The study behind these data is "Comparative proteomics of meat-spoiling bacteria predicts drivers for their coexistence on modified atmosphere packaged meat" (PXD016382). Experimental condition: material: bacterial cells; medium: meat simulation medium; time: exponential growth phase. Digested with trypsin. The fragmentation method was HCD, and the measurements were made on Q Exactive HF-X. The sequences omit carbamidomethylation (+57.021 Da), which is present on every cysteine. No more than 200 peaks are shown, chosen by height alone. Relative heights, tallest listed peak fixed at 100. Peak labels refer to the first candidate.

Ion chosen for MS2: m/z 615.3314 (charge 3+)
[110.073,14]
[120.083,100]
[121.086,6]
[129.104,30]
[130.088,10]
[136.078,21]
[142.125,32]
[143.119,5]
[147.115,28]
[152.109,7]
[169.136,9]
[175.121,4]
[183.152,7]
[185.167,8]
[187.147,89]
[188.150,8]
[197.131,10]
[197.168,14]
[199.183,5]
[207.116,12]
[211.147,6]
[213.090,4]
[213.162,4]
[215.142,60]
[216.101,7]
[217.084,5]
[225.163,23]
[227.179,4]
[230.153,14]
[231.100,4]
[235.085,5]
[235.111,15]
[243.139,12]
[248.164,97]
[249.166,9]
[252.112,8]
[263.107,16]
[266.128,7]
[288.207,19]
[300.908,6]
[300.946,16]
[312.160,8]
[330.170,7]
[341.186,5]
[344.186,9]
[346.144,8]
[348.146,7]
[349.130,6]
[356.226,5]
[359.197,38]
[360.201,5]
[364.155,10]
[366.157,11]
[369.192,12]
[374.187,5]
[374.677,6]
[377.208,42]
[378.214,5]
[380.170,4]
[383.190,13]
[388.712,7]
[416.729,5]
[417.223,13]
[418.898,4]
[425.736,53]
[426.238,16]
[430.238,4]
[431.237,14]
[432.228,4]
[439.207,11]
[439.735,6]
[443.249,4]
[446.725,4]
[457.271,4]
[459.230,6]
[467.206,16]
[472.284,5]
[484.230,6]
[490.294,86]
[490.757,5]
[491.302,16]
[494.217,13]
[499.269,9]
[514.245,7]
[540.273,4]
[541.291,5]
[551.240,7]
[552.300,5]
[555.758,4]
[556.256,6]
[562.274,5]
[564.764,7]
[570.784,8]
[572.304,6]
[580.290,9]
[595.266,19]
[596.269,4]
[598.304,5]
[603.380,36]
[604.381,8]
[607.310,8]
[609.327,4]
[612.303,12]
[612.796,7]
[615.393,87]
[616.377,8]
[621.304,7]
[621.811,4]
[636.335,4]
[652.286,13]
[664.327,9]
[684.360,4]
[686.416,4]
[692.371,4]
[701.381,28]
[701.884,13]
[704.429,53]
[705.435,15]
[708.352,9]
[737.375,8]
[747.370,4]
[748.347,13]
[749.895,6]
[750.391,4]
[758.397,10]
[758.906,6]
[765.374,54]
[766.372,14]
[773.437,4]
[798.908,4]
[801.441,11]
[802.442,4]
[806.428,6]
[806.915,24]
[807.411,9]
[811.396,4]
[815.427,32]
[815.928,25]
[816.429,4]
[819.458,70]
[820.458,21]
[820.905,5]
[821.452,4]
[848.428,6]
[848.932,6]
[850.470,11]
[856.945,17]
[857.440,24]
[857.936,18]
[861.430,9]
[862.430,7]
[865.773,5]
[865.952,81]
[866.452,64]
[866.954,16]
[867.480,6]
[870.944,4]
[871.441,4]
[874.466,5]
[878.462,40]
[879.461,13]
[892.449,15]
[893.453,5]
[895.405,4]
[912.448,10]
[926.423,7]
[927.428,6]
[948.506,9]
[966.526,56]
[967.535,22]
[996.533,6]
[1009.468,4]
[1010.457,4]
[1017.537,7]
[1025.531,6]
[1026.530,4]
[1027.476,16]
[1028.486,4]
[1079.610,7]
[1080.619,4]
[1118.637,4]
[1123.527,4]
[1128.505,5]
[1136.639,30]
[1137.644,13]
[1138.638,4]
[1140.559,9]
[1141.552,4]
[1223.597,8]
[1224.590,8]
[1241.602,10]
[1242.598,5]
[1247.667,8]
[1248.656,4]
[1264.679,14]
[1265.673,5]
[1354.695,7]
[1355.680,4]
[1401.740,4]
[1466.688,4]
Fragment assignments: 147.115 y1, 248.164 y2, 377.208 y3, 490.294 y4, 603.380 y5, 704.429 y6, 819.458 y7, 966.526 y8, 1079.610 y9, 1136.639 y10, 701.381 y12++, 758.397 y13++, 815.427 y14++, 865.952 y15++, 215.142 b2, 580.290 b5, 708.352 b6, 765.374 b7, 383.190 b7++, 878.462 b8, 439.735 b8++, 1025.531 b9, 1140.559 b10, 570.784 b10++, 1241.602 b11, 621.304 b11++, 1354.695 b12, 798.908 b14++, 129.104 y1-H2O, 130.088 y1-NH3, 230.153 y2-H2O, 359.197 y3-H2O, 472.284 y4-H2O, 686.416 y6-H2O, 801.441 y7-H2O, 1247.667 y11-NH3, 692.371 y12-H2O++, 749.895 y13-NH3++, 806.428 y14-H2O++, 806.915 y14-NH3++, 856.945 y15-H2O++, 857.440 y15-NH3++, 197.131 b2-H2O, 312.160 b3-NH3, 747.370 b7-H2O, 748.347 b7-NH3, 374.187 b7-H2O++, 374.677 b7-NH3++, 861.430 b8-NH3, 1123.527 b10-NH3, 1223.597 b11-H2O, 612.303 b11-H2O++, 612.796 b11-NH3++, 187.147 a2, 552.300 a5, 737.375 a7, 850.470 a8, 609.327 p-H2O+++, 199.183 int II-CO, 213.090 int ET-H2O, 216.101 int TN, 217.084 int DT, 227.179 int II, 231.100 int ET, 235.111 int FD-CO, 243.139 int IE, 252.112 int NH, 263.107 int FD, 266.128 int HQ, 330.170 int DTI, 344.186 int IET, 346.144 int FDT-H2O, 356.226 int IIE, 364.155 int FDT, 366.157 int NNH, 380.170 int NHQ, 457.271 int TIIE, 467.206 int TNNH, 494.217 int NNHQ, 110.073 imm(H), 120.083 imm(F), 121.086 imm(F) iso1, 188.150 a2 iso1, 249.166 y2 iso1, 360.201 y3-H2O iso1, 378.214 y3 iso1, 491.302 y4 iso1, 604.381 y5 iso1, 621.811 b11++ iso1, 701.884 y12++ iso1, 705.435 y6 iso1, 750.391 y13-NH3++ iso1, 766.372 b7 iso1, 802.442 y7-H2O iso1, 807.411 y14-NH3++ iso1, 815.928 y14++ iso1, 816.429 y14++ iso2, 820.458 y7 iso1, 857.936 y15-NH3++ iso1, 862.430 b8-NH3 iso1, 866.452 y15++ iso1, 866.954 y15++ iso2, 879.461 b8 iso1, 967.535 y8 iso1, 1026.530 b9 iso1, 1080.619 y9 iso1, 1137.644 y10 iso1, 1138.638 y10 iso2, 1224.590 b11-H2O iso1, 1242.598 b11 iso1
Candidates, best first:
#1 ITNNHQGLFDTIIETK 0.99
Mods: none
Chemical formula: C81H130N22O27
Share of listed intensity explained: 71%
Bond coverage: 15 of 15
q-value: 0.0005
Observed mass: 1842.972 Da